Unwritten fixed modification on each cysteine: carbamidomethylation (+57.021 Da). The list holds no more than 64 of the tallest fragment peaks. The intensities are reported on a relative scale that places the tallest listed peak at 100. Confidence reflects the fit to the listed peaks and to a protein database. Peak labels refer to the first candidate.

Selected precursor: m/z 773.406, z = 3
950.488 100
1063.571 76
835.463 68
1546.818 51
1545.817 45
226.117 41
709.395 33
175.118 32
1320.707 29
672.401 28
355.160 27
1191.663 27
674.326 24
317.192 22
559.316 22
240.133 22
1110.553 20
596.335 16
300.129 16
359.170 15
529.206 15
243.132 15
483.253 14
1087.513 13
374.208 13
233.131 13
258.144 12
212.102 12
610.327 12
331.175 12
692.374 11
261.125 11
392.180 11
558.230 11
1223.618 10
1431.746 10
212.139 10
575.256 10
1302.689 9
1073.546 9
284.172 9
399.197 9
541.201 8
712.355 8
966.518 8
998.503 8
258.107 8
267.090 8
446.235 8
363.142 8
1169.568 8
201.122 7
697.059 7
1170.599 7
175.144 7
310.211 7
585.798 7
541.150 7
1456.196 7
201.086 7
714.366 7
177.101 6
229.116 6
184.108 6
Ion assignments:
175.118  y1 +R
317.192  y3 +AA
446.235  y4 +E
559.316  y5 +L
672.401  y6 +I
835.463  y7 +Y
950.488  y8 +D
1063.571  y9 +I
1191.663  y10 +K
596.335  y10++
1320.707  y11 +E
1545.817  y13 +PQ
575.256  b5
674.326  b6 +V
998.503  b9 +VPQ
1302.689  y11-H2O
1431.746  y12-NH3
212.139  b2-CH4SO
558.230  b5-NH3
610.327  b6-CH4SO
709.395  b7-CH4SO
201.086  internal EA
201.122  internal ID-CO
226.117  internal PQ
229.116  internal ID
240.133  internal EK-H2O
243.132  internal LE
258.107  internal QE
258.144  internal EK
300.129  internal NGQ
355.160  internal PQE
392.180  internal IDY
399.197  internal NGQV
483.253  internal PQEK
1546.818  y13 13C
Call: KM[Oxidation]NGQVVPQEKIDYILEAAR
Certainty: 99%
Lower-ranked matches: none found
Formula: C101H168N28O32S
Matched intensity: 75%
Backbone bonds with an ion: 13 of 19
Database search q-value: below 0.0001
Protein: Nitroreductase (Fjoh_4487, A5FBD8)
Residues: 15-34
Precursor neutral mass: 2317.196 Da

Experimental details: Material from Flavobacterium johnsoniae UW101 was analysed. Experimental condition: strain: UW101; material: soluble fraction; extract: SDS-PAGE gel bands, trypsin digest. Proteolytic enzyme: trypsin. Run on Orbitrap Fusion Lumos.